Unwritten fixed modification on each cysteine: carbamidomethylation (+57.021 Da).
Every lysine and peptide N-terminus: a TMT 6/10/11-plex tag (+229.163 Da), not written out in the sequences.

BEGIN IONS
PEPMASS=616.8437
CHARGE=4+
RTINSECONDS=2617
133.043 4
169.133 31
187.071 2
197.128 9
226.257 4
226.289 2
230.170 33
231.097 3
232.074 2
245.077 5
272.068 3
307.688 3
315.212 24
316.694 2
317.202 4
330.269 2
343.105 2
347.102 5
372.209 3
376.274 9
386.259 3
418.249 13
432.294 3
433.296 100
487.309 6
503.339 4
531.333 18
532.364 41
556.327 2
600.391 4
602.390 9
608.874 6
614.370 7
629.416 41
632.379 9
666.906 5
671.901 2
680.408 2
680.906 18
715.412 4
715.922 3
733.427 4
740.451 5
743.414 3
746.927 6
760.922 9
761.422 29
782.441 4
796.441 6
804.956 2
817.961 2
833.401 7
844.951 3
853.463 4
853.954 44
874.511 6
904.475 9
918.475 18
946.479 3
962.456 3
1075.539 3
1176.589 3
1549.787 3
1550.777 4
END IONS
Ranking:
1) STITEIKECADEPVGK 99%
Share of listed intensity explained: 82%
Bond coverage: 14 of 15
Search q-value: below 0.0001
Stretches of unproven order: K7-E8
Annotation: 376.274 y1, 433.296 y2, 532.364 y3, 629.416 y4, 315.212 y4++, 317.202 b1, 418.249 b2, 531.333 b3, 632.379 b4, 761.422 b5, 874.511 b6, 680.906 b8++, 760.922 b9++, 796.441 b10++, 853.954 b11++, 918.475 b12++, 740.451 y5-H2O, 614.370 b4-H2O, 743.414 b5-H2O, 671.901 b8-H2O++, 844.951 b11-H2O++, 503.339 a3, 733.427 a5, 169.133 PV-CO internal, 187.071 AD internal, 197.128 PV internal, 231.097 TE internal, 232.074 CA internal, 245.077 DE internal, 347.102 CAD internal, 487.309 KE internal, 600.391 EIK internal, 133.043 immonium C(cam), 230.170 tag ion

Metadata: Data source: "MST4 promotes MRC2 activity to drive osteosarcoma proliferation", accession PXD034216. The biological source of the sample is Homo sapiens. The sample: strain: SaOS-2; material: osteosarcoma cells; tmt mix: MST4 overexpression and empty vector control, three replicates each. The digesting enzyme was trypsin. Acquisition details: instrument Orbitrap Fusion, fragmentation HCD.